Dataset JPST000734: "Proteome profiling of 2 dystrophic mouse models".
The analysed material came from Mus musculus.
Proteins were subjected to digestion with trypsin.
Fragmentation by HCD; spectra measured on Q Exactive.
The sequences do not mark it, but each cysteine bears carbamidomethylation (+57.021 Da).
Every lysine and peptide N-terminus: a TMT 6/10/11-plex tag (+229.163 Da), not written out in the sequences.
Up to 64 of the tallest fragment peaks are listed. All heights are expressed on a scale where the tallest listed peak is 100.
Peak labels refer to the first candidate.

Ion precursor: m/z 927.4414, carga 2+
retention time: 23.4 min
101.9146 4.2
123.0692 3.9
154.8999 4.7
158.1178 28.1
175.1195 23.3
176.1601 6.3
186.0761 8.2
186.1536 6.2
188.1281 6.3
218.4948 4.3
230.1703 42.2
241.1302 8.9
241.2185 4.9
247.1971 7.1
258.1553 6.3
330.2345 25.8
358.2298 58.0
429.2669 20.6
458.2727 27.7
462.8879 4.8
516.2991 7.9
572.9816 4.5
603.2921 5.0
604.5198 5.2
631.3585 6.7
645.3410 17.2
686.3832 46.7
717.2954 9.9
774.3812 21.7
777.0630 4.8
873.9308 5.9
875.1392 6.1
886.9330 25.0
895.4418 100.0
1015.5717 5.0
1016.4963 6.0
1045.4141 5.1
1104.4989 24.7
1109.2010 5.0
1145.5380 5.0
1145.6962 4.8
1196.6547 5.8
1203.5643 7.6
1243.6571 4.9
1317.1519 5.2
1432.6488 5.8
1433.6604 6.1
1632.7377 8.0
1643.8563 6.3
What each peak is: y1 175.1195, whole tag 230.1703, y2-CH4SO 258.1553, a1 330.2345, b1 358.2298, b2 429.2669, y4-CH4SO 458.2727, b3 516.2991, b4 645.3410, y6-CH4SO 686.3832, b5 774.3812, parent-CH4SO++ 895.4418, y9-CH4SO 1016.4963, b8 1104.4989, y10-CH4SO 1145.5380, b9 1203.5643, y13-CH4SO 1432.6488, b11 1433.6604
Shortlist:
1. QASEENTDVETVM(+15.99)R | 99%
Modifications: oxidation on M13
Elemental formula: C71[13C]4H125N20[15N]O31S
Theoretical neutral mass: 1852.8676 Da
Intensity explained: 67%
Cleavages seen: 9 of 13
Neutral mass: 1852.868 Da
Residues whose order the peaks leave open: N6-D8, E10-T11, V12-M13